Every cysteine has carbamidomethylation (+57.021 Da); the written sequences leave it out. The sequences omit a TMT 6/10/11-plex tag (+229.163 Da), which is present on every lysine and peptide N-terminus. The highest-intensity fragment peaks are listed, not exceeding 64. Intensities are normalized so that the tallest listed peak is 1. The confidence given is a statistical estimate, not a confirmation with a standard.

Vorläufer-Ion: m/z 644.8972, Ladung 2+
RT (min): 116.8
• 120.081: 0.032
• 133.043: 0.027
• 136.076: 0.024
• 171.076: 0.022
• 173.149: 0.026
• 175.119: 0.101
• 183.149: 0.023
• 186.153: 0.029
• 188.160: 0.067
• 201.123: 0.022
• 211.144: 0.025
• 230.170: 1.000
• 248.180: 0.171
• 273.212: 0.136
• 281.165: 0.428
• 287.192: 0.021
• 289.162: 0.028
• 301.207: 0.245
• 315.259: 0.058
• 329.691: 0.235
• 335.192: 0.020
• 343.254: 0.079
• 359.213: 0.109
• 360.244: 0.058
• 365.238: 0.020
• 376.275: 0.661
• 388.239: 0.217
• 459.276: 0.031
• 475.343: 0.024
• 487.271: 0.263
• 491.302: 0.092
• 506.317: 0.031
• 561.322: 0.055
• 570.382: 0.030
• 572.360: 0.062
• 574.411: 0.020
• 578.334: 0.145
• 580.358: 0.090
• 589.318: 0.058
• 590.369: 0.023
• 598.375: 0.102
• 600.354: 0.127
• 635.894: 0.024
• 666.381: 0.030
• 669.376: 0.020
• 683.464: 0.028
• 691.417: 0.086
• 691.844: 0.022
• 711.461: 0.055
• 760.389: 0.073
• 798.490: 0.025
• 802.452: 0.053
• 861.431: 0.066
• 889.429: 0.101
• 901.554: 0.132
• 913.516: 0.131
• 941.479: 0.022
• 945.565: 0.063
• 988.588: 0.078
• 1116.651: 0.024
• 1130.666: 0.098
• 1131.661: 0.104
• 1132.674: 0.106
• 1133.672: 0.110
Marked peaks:
- 230.17: tag ion
- 273.21: a1
- 301.21: b1
- 360.24: a2
- 376.28: y1
- 388.24: b2
- 491.30: y2
- 570.38: a4
- 578.33: y3
- 598.38: b4
- 635.89: prec-H2O²⁺
- 683.46: a5
- 691.42: y4
- 711.46: b5
- 798.49: b6
- 901.55: y6
- 913.52: b7
- 988.59: y7
Best match: ASPLLSDK
Confidence: 0.99
PTMs: only the fixed ones
Chemical formula: C52[13C]8H103N11[15N]2O17
Calculated mass: 1287.7804 Da
Intensity explained: 50%
Bonds covered: 6 of 7
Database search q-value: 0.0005
Protein: Dedicator of cytokinesis protein 4 (DOCK4, Q8N1I0)
Measured neutral mass: 1287.780 Da
Order not fixed by the main ion series: P3-L4
Likely co-fragmented peptide: EQICEVEEGDKPDVDK [z=4] - b2 487.27, y3 590.37, b3 600.35, b4 760.39, y5 802.45, b5 889.43

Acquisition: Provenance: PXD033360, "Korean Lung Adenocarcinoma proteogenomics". The biological source of the sample is Homo sapiens. The sample: material: lung tissue; clinical group: never-smoker lung adenocarcinoma without EGFR or ALK alteration; extract: tryptic peptides, high-pH reversed-phase fraction, global proteome; fraction: 6. The digest was prepared with trypsin. Tandem mass spectra were obtained on Q Exactive by means of HCD fragmentation.